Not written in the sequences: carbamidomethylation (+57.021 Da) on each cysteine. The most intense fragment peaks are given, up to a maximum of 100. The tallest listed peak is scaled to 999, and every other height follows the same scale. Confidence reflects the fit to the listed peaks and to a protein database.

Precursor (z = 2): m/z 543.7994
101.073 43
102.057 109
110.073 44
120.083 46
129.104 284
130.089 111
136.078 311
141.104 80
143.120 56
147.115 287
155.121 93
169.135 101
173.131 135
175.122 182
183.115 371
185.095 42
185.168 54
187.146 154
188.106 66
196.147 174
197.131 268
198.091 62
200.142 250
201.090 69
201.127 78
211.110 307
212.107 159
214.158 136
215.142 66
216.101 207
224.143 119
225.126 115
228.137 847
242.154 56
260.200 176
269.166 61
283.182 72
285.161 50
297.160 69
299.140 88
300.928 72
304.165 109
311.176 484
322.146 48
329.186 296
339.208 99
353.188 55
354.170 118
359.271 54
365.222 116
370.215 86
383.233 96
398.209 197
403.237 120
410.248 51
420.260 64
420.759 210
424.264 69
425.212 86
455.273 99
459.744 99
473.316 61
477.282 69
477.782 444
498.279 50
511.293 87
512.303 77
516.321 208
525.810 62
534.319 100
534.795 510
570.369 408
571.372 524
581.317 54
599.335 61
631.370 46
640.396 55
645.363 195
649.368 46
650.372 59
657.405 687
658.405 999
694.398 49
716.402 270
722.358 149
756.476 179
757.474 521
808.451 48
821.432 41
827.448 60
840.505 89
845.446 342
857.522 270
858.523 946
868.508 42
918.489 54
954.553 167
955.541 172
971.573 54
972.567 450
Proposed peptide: QLEAELVER [0.90]
Modified residues: none | Molecular formula: C46H79N13O17 | Calculated monoisotopic mass: 1085.5717 Da | Share of listed intensity explained: 16% | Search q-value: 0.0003 | From protein: Uncharacterized protein (CKN69_11470, A0A2R8A1N8) | Position in protein: 168-176 | Neutral mass: 1085.584 Da
Peak identities:
* 101.073 = a1
* 102.057 = Imm-E
* 175.122 = y1
* 214.158 = a2
* 224.143 = b2-H2O
* 225.126 = b2-NH3
* 242.154 = b2
* 304.165 = y2
* 353.188 = b3-H2O
* 354.170 = b3-NH3
* 403.237 = y3
* 425.212 = b4-NH3
* 516.321 = y4
* 534.795 = precursor-H2O++
* 645.363 = y5
* 716.402 = y6
* 845.446 = y7

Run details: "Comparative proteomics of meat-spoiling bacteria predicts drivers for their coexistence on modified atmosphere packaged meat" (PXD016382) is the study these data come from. The sample: material: bacterial cells; medium: meat simulation medium; time: exponential growth phase. Digestion of the proteins employed trypsin. The measurements used Q Exactive HF-X as the mass spectrometer and HCD for fragmentation.